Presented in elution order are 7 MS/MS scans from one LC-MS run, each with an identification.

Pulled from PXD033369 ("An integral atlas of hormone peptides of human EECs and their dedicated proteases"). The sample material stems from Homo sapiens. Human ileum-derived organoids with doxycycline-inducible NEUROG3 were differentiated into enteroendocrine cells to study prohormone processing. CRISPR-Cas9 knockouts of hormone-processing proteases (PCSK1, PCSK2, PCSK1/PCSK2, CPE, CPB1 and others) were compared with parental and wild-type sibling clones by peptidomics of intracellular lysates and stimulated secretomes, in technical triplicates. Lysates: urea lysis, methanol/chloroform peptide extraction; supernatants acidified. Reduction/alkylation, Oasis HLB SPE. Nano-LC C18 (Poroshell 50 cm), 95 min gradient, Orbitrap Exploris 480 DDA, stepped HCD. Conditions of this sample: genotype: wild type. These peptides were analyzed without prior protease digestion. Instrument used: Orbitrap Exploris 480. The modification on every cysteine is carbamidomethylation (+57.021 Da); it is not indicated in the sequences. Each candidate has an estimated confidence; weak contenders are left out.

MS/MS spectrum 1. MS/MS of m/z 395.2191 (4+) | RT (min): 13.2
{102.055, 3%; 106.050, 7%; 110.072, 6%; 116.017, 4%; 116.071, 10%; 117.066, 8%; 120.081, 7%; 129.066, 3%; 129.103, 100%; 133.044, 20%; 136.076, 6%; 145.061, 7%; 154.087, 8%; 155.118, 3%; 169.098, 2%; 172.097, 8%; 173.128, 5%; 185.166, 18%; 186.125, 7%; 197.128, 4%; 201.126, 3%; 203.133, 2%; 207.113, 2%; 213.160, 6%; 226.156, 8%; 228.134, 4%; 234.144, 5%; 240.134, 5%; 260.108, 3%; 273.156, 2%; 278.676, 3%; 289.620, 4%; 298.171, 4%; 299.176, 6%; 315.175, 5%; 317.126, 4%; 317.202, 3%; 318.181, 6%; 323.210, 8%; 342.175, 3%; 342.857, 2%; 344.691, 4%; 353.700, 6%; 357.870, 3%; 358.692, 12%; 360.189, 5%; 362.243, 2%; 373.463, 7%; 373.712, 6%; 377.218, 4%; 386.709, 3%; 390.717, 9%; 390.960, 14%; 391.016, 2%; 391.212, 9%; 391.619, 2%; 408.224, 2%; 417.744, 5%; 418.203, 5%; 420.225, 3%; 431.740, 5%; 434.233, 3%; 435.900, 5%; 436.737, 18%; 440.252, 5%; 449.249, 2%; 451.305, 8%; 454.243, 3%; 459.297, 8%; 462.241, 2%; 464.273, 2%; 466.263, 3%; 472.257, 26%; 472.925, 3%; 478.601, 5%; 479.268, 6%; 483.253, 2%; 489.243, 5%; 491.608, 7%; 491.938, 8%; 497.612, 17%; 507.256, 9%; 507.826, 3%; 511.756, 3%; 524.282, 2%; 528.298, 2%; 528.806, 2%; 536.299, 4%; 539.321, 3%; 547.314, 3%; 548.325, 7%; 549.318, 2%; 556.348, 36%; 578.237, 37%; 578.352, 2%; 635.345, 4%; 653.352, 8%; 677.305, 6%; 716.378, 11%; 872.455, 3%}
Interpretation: SGKSFKAGVCPPKKS, 0.99
Monoisotopic mass: 1576.8395 Da
Protein: Antileukoproteinase (SLPI, P03973)
Marked peaks: y5 at 556.348 | y9 2+ at 472.257 | Imm-C(cam) at 133.044 | y8 2+ at 436.737 | y14 3+ at 497.612 | p-NH3 4+ at 390.960 | y6 2+ at 358.692 | y6 at 716.378 | b5 at 507.256 | p-H2O 4+ at 390.717 | p-NH3 4+ 13C at 391.212 | int(PK) at 226.156 | int(PPKK) at 451.305 | y4 at 459.297 | int(PPK) at 323.210 | a2 at 117.066 | y12 2+ at 653.352 | b14 3+ at 491.608 | b2 at 145.061 | Imm-F at 120.081 | y1 at 106.050 | int(GK) at 186.125 | b6 2+ at 318.181 | b7 2+ at 353.700 | b4 at 360.189 | y13 3+ at 478.601 | y2 at 234.144 | b9 2+ at 431.740 | b5-H2O at 489.243 | y9 3+ at 315.175 | y12 3+ at 435.900 | b7-H2O 2+ at 344.691 | y10 2+ at 536.299 | b6 at 635.345 | int(AGV) at 228.134 | int(GVC) at 317.126 | y5 2+ at 278.676 | b4-H2O at 342.175 | b10 2+ at 511.756 | int(GKSF) at 420.225 | y8 at 872.455 | int(AG) at 129.066 | int(VC) at 260.108 | y10 3+ at 357.870 | y5-NH3 at 539.321 | y3 at 362.243 | b3 at 273.156 | y7 2+ at 408.224

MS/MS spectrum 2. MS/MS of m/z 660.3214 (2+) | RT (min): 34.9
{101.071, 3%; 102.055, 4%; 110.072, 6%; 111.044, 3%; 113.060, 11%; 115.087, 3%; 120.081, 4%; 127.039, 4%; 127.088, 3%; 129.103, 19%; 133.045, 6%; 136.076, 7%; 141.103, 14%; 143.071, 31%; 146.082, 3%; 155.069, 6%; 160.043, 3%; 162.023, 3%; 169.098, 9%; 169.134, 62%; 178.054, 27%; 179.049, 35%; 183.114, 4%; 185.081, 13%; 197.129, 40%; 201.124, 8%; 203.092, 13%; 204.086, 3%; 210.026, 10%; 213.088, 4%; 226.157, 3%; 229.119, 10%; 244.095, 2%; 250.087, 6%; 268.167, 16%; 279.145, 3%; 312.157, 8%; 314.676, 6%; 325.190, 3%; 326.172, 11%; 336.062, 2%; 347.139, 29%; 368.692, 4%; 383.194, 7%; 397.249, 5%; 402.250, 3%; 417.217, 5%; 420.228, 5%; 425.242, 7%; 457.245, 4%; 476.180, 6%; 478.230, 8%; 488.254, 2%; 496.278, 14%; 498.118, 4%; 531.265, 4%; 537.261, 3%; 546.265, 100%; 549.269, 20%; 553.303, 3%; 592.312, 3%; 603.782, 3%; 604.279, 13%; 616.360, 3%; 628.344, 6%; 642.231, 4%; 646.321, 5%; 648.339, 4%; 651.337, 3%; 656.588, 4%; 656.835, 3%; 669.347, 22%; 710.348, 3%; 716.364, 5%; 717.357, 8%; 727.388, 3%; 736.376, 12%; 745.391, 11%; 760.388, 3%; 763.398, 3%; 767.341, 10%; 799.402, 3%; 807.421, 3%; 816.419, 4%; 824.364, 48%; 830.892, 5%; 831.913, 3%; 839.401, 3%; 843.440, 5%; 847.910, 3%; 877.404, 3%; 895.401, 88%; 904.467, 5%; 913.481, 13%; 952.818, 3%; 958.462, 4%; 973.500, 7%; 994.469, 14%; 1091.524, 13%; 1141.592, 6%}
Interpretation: LDPVAGYKEPAC, 0.99
Monoisotopic mass: 1318.6227 Da
Protein: Alpha-2-HS-glycoprotein (AHSG, P12763)
Marked peaks: y10 2+ at 546.265 | y8 at 895.401 | int(PV-CO) at 169.134 | y7 at 824.364 | int(PV) at 197.129 | y1 at 179.049 | y3 at 347.139 | int(PVA) at 268.167 | int(PA-CO) at 141.103 | y9 at 994.469 | b5 at 496.278 | y5 at 604.279 | y10 at 1091.524 | b3 at 326.172 | y6 at 767.341 | b2 at 229.119 | int(PA) at 169.098 | a2 at 201.124 | int(GYKE) at 478.230 | int(DPV) at 312.157 | Imm-Y at 136.076 | int(DPVA) at 383.194 | b9 at 973.500 | b4 at 425.242 | y2 at 250.087 | b11 at 1141.592 | Imm-C(cam) at 133.045 | y4 at 476.180 | a4 at 397.249 | b7 at 716.364 | int(AGYK) at 420.228 | int(DP) at 213.088 | Imm-E at 102.055 | y11 2+ at 603.782 | b6 at 553.303 | int(PVAG) at 325.190 | y10-H2O 2+ at 537.261 | int(PVAGY) at 488.254

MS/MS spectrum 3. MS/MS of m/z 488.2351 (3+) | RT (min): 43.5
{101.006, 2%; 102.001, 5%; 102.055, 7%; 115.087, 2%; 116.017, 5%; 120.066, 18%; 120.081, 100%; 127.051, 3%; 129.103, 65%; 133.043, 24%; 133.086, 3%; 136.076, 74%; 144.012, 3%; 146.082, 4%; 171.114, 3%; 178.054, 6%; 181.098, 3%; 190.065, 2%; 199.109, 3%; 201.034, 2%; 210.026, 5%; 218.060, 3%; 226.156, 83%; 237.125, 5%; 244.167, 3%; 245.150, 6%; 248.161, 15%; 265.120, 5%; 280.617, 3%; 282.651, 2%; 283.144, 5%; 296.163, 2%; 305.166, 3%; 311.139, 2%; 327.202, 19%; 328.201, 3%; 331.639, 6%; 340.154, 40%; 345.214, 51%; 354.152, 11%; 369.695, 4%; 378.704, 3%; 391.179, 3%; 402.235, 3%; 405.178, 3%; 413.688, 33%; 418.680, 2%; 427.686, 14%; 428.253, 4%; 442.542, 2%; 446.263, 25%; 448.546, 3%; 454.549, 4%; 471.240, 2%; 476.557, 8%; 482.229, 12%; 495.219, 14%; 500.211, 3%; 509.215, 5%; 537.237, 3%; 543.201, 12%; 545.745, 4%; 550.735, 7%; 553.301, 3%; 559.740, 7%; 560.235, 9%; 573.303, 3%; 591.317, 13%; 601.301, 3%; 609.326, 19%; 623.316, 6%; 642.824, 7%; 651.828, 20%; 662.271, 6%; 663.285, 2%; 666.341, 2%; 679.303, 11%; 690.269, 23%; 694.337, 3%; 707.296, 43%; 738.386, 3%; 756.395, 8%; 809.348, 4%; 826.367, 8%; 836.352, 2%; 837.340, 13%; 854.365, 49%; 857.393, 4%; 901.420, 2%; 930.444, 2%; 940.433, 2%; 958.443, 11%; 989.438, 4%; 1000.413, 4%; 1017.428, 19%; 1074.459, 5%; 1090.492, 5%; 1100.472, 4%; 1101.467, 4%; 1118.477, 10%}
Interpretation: CGERGFFYTPKT, 0.99
Monoisotopic mass: 1461.6711 Da
Marked peaks: Imm-F at 120.081 | int(PK) at 226.156 | Imm-Y at 136.076 | y3 at 345.214 | b7 at 854.365 | b6 at 707.296 | y4 at 446.263 | a1 at 133.043 | b6-NH3 at 690.269 | y11 2+ at 651.828 | y3-H2O at 327.202 | y5 at 609.326 | b8 at 1017.428 | y1 at 120.066 | y2 at 248.161 | b7 2+ at 427.686 | b7-NH3 at 837.340 | y5-H2O at 591.317 | p-H2O 3+ at 482.229 | b5-NH3 at 543.201 | b6 2+ at 354.152 | a6 at 679.303 | b9 at 1118.477 | y6 at 756.395 | a7 at 826.367 | y11-H2O 2+ at 642.824 | b9 2+ at 559.740 | b9-H2O 2+ at 550.735 | y1-H2O at 102.055 | y10 2+ at 623.316 | int(FY-CO) at 283.144 | b8 2+ at 509.215 | int(YT) at 265.120 | int(YT-CO) at 237.125 | b9-H2O 13C at 1101.467 | b9-H2O at 1100.472 | y6-H2O 2+ at 369.695 | a8 at 989.438 | y4-H2O at 428.253 | y6 2+ at 378.704 | b5 2+ at 280.617 | int(TP) at 199.109 | y5 2+ at 305.166 | y6-H2O at 738.386 | b2 at 218.060 | b8-H2O 2+ at 500.211 | int(TP-H2O) at 181.098 | int(TP-CO) at 171.114 | b7-H2O 2+ at 418.680 | b7-H2O at 836.352 | int(FY) at 311.139 | a2 at 190.065 | y5-H2O 2+ at 296.163

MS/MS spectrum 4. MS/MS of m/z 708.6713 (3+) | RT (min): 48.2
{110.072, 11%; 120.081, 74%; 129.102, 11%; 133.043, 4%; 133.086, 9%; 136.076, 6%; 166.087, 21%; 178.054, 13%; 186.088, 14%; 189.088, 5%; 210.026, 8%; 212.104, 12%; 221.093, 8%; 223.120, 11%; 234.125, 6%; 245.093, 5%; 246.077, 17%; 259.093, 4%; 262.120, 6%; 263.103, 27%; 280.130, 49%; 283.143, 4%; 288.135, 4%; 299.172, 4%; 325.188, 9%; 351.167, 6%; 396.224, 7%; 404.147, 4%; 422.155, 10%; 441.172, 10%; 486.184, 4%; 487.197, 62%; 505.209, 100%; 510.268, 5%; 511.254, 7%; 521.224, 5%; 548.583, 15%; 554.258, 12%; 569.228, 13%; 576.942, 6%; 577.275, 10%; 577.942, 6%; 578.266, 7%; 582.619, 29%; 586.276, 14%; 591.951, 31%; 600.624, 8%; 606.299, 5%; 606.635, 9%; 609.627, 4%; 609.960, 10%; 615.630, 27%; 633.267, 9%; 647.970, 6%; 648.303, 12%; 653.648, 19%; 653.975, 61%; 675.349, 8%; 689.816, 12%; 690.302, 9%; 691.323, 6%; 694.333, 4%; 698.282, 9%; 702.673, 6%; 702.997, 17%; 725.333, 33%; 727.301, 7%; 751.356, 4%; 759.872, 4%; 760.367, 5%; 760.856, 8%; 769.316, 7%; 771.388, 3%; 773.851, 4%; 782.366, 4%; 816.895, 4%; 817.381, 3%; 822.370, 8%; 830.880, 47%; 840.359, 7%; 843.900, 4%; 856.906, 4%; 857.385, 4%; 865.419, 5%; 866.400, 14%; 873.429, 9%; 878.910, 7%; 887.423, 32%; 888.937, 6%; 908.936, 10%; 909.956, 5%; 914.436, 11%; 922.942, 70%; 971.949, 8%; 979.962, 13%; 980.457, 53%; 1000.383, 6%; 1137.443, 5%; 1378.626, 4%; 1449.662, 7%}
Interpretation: DTSHQEAACHKIAPNLANF, 0.99
Monoisotopic mass: 2122.9854 Da
Protein: Alpha-1-antiproteinase (SERPINA1, P34955)
Marked peaks: Imm-F at 120.081 | b17 2+ at 922.942 | y2 at 280.130 | b15 2+ at 830.880 | b13 2+ at 725.333 | b16 2+ at 887.423 | y2-NH3 at 263.103 | y1 at 166.087 | p-NH3 3+ at 702.997 | b18 2+ at 979.962 | b5 at 569.228 | b12 2+ at 689.816 | b17-NH3 2+ at 914.436 | Imm-H at 110.072 | b4 at 441.172 | b11 2+ at 633.267 | int(PNL) at 325.188 | b6 at 698.282 | b4 2+ at 221.093 | b15-NH3 2+ at 822.370 | y6 at 675.349 | int(IAPN) at 396.224 | b13 at 1449.662 | b7 at 769.316 | b8 at 840.359 | b16-NH3 2+ at 878.910 | p-H2O 3+ at 702.673 | b9 at 1000.383 | y3 at 351.167 | y2-H2O at 262.120 | int(PNLAN) at 510.268 | a2 at 189.088 | b10 at 1137.443 | int(APN) at 283.143 | b14 2+ at 773.851 | int(NLA) at 299.172 | Imm-C(cam) at 133.043 | b12 at 1378.626

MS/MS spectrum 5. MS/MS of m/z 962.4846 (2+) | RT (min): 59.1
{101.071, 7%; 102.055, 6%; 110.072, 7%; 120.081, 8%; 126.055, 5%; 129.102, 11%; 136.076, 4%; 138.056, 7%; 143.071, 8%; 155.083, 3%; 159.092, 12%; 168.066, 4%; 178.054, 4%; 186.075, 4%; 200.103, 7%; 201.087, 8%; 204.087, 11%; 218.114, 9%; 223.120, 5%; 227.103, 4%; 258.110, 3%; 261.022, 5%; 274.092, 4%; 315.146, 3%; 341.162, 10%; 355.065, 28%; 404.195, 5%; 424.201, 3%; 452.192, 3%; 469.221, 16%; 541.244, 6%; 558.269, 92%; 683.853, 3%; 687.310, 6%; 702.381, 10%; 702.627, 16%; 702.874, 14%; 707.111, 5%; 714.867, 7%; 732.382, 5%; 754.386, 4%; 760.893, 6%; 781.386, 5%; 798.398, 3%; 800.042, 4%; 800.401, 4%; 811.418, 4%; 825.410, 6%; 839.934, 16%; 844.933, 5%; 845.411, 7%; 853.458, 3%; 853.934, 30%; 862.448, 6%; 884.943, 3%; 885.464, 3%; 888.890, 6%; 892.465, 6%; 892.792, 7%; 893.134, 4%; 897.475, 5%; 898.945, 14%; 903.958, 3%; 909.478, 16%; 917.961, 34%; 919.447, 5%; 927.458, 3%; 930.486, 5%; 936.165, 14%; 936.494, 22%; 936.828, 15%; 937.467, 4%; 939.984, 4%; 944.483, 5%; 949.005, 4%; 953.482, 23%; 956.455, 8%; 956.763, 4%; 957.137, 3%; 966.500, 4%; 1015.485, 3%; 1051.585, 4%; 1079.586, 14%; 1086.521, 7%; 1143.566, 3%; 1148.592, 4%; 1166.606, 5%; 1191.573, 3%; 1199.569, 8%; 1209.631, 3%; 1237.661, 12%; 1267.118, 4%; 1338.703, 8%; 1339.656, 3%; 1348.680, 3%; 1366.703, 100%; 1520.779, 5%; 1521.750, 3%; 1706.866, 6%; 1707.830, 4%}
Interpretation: (pyro)-QGLVDREKGLSAEPGWQA, 0.99
Monoisotopic mass: 1922.9486 Da
Protein: Chromogranin-A (CHGA, P10645)
Marked peaks: b13 at 1366.703 | y5 at 558.269 | b17 2+ at 917.961 | b16 2+ at 853.934 | p-H2O 2+ at 953.482 | b8 at 909.478 | int(PGWQ) at 469.221 | b10 at 1079.586 | Imm-W at 159.092 | b12 at 1237.661 | int(PGW) at 341.162 | y2 at 218.114 | y2-NH3 at 201.087 | a13 at 1338.703 | y2-H2O at 200.103 | Imm-Q at 101.071 | b16-NH3 2+ at 845.411 | y13 2+ at 714.867 | y5-NH3 at 541.244 | b16 at 1706.866 | Imm-E at 102.055 | b8-NH3 at 892.465 | b15 2+ at 760.893 | y6 at 687.310 | b7 at 781.386 | b15 at 1520.779 | b16-H2O 2+ at 844.933 | b14 2+ at 732.382 | b11 at 1166.606 | y3 at 404.195 | b9 at 966.500 | int(EP) at 227.103 | y10 at 1015.485 | b13 2+ at 683.853 | int(PG) at 155.083 | int(WQ) at 315.146 | b13-H2O at 1348.680

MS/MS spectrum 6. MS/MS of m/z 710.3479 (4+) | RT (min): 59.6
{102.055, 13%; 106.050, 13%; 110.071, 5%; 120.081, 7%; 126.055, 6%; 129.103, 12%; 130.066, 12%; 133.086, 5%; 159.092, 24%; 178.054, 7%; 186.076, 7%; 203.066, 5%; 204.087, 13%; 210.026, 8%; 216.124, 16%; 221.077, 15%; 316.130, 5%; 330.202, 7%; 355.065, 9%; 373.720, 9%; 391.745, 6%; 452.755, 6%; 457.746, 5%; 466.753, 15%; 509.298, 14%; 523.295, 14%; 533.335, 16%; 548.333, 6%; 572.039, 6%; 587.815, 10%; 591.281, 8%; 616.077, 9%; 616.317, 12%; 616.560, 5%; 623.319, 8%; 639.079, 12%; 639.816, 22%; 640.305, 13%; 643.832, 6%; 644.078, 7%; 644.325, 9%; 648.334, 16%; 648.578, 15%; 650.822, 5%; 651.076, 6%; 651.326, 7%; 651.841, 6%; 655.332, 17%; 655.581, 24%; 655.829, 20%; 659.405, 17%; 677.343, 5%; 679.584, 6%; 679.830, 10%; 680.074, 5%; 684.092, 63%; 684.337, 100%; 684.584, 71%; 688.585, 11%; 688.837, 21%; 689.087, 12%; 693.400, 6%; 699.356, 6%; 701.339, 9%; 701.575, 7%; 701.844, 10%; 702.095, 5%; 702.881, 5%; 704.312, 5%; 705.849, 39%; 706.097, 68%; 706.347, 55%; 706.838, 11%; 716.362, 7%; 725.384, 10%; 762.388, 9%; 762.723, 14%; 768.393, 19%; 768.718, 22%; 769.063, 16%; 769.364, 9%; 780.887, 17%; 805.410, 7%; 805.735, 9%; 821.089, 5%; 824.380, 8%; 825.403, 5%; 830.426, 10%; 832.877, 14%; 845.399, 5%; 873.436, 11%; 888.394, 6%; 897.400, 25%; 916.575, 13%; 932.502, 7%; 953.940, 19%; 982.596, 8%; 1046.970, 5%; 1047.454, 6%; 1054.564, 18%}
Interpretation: LFRGGKSGELEQEEERLSKEWEDS, 0.99
Monoisotopic mass: 2837.3468 Da
Protein: Chromogranin-A (CHGA, P10645)
Marked peaks: p-NH3 4+ at 706.097 | p-NH3 4+ 13C at 706.347 | p-H2O 4+ at 705.849 | y14 2+ at 897.400 | Imm-W at 159.092 | y15 2+ at 953.940 | b20 3+ at 768.393 | b6 at 659.405 | b14 2+ at 780.887 | y2 at 221.077 | b9 2+ at 466.753 | b10 2+ at 523.295 | y13 2+ at 832.877 | Imm-E at 102.055 | y1 at 106.050 | b22 3+ at 873.436 | b21 3+ at 830.426 | b11 2+ at 587.815 | b19 3+ at 725.384 | b7 2+ at 373.720 | Imm-F at 120.081 | b13 2+ at 716.362 | b6 2+ at 330.202 | b9 at 932.502 | b12 2+ at 651.841 | y14-H2O 2+ at 888.394 | b15 2+ at 845.399 | y17 2+ at 1046.970 | b9-H2O 2+ at 457.746 | y2-H2O at 203.066

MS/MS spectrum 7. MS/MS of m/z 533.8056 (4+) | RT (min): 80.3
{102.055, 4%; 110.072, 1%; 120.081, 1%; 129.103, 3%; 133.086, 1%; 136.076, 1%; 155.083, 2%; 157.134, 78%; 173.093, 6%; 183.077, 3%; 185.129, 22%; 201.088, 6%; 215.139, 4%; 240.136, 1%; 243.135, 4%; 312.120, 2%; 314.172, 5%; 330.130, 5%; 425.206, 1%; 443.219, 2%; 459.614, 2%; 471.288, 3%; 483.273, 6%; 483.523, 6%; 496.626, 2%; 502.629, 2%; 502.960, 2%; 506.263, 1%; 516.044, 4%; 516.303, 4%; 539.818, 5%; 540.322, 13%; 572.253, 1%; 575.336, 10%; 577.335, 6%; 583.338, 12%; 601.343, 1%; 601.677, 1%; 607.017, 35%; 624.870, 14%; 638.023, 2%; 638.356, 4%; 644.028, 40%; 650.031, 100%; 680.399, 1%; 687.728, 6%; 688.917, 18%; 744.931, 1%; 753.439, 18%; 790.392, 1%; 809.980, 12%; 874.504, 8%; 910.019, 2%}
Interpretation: AIEAELEKVAHQLQALRRG, 0.99
Monoisotopic mass: 2131.1862 Da
Protein: Chromogranin-A (CHGA, P10645)
Marked peaks: y17 3+ at 650.031 | a2 at 157.134 | y16 3+ at 607.017 | b2 at 185.129 | y13 2+ at 753.439 | y12 2+ at 688.917 | y11 2+ at 624.870 | y14 3+ at 540.322 | y15 3+ at 583.338 | y14 2+ at 809.980 | y10 2+ at 575.336 | y15 2+ at 874.504 | y18 3+ at 687.728 | int(EA) at 201.088 | b9-H2O 2+ at 483.273 | int(EA-CO) at 173.093 | y9 2+ at 539.818 | int(EAE) at 330.130 | b3 at 314.172 | int(IE) at 243.135 | int(IE-CO) at 215.139 | y18 4+ at 516.044 | Imm-E at 102.055 | y8 2+ at 471.288 | int(EA-H2O) at 183.077 | y12 3+ at 459.614 | y16 2+ at 910.019 | y13 3+ 13C at 502.960 | int(EAE-H2O) at 312.120 | int(IEAE) at 443.219 | y13 3+ at 502.629 | y13-NH3 2+ at 744.931 | y12-NH3 2+ at 680.399 | Imm-H at 110.072